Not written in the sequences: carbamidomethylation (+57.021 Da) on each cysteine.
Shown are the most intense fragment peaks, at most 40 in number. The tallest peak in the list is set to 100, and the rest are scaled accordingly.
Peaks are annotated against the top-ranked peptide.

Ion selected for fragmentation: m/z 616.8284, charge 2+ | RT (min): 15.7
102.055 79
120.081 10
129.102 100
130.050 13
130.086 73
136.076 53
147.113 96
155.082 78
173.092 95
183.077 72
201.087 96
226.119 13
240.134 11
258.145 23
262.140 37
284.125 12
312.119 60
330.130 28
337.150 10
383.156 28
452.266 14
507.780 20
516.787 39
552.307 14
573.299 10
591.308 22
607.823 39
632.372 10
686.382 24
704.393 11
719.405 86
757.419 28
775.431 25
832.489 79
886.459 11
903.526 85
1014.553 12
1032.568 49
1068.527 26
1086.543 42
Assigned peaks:
102.06: a1
129.10: y1-H2O
130.09: y1-NH3
147.11: y1
173.09: a2
183.08: b2-H2O
201.09: b2
262.14: y2
312.12: b3-H2O
330.13: b3
383.16: b4-H2O
452.27: y8++
507.78: y9-H2O++
516.79: y9++
552.31: y10++
607.82: precursor-H2O++
632.37: y5
719.41: y6
832.49: y7
903.53: y8
1014.55: y9-H2O
1032.57: y9
1068.53: b10-H2O
1086.54: b10
What it could be:
1. EAEALSRTLDK (99%)
Mods: none; Elemental formula: C51H89N15O20; Calculated monoisotopic mass: 1231.6408 Da; Error: +1.1 ppm; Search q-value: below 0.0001; From protein: Partner of Y14 and mago (Pym1, Q8CHP5); Species: Mus musculus; Neutral mass: 1231.642 Da

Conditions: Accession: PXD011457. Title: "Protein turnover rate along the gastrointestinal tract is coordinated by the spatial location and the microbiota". The sample was taken from Mus musculus. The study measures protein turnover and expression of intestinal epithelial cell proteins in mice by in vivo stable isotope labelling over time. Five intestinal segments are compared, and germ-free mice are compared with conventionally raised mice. Experimental condition: fraction: SAX fraction pH 3. Digestion enzyme: trypsin. Fragmented by HCD.